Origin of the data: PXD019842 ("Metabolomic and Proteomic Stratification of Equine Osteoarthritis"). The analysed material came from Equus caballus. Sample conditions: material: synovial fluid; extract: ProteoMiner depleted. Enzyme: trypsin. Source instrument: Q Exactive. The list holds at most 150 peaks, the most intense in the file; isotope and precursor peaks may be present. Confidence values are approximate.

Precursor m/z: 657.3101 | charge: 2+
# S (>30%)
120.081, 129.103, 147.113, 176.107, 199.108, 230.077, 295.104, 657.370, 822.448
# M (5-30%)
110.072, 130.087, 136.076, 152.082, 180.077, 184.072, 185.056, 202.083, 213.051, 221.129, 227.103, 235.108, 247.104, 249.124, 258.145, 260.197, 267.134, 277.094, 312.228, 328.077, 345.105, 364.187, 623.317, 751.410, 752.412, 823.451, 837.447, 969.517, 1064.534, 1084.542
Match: NDDFASFRVDK (99%)
Elemental formula: C57H84N16O20; Monoisotopic mass: 1312.6048 Da; Error: +0.7 ppm; Bonds covered: 5 of 10; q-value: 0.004; Source protein: Histidine-rich glycoprotein (hrg, A0A915VF08); Position in protein: 172-182; Precursor neutral mass: 1312.606 Da; Order not fixed by the main ion series: N1-D2, S6-D10
Assignments:
m/z 120.081: imm(F)
m/z 129.103: y1-18
m/z 130.087: y1-17
m/z 147.113: y1
m/z 202.083: a2
m/z 213.051: b2-17
m/z 230.077: b2
m/z 235.108: int. SF
m/z 328.077: b3-17
m/z 345.105: b3
m/z 751.410: y6
m/z 752.412: y6 M+1
m/z 822.448: y7
m/z 823.451: y7 M+1
m/z 969.517: y8
m/z 1084.542: y9